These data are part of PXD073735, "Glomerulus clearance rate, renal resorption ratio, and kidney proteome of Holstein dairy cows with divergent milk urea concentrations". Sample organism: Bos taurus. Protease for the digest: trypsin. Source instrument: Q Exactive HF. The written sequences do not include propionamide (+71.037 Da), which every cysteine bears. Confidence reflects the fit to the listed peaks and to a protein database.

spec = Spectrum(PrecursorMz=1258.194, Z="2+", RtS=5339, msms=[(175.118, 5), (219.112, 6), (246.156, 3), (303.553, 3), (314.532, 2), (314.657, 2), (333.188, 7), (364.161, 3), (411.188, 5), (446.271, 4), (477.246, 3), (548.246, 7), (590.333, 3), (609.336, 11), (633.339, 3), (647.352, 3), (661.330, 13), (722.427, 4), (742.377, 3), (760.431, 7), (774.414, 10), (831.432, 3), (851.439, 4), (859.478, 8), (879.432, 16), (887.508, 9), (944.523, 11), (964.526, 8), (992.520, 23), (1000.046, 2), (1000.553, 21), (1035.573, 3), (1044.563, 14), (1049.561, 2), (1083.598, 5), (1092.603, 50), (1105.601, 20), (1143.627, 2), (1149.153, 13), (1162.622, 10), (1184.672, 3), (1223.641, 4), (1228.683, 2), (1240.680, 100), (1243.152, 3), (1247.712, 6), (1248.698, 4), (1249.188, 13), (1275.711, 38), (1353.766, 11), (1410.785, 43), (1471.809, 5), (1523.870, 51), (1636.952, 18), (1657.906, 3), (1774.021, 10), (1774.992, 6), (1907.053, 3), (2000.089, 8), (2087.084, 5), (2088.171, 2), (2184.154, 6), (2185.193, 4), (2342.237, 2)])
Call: FALPSPEHILGLPVGQHIYLSAR, 0.99
PTMs: none
Formula: C118H183N31O30
Calculated monoisotopic mass: 2514.3747 Da
Order not fixed by the main ion series: P4-S5, P6-E7, G15-Q16
Annotation: 175.118 (y(1)); 246.156 (y(2)); 333.188 (y(3)); 446.271 (y(4)); 609.336 (y(5)); 722.427 (y(6)); 859.478 (y(7)); 1044.563 (y(9)); 1143.627 (y(10)); 1240.680 (y(11)); 1353.766 (y(12)); 1410.785 (y(13)); 1523.870 (y(14)); 1636.952 (y(15)); 1774.021 (y(16)); 887.508 (y(16)++); 2000.089 (y(18)); 1000.553 (y(18)++); 1092.603 (y(20)++); 1149.153 (y(21)++); 1184.672 (y(22)++); 219.112 (b(2)); 742.377 (b(7)); 879.432 (b(8)); 992.520 (b(9)); 1105.601 (b(10)); 1162.622 (b(11)); 1275.711 (b(12)); 1907.053 (b(18)); 1035.573 (b(19)++); 1223.641 (y(11)-NH3); 1083.598 (b(20)-NH3++); 851.439 (a(8)); 964.526 (a(9)); 1247.712 (a(12)); 1249.188 (prec-H2O++); 364.161 (internal PEH); 411.188 (internal PSPE); 477.246 (internal PEHI); 548.246 (internal PSPEH); 590.333 (internal PEHIL); 647.352 (internal PEHILG); 661.330 (internal PSPEHI)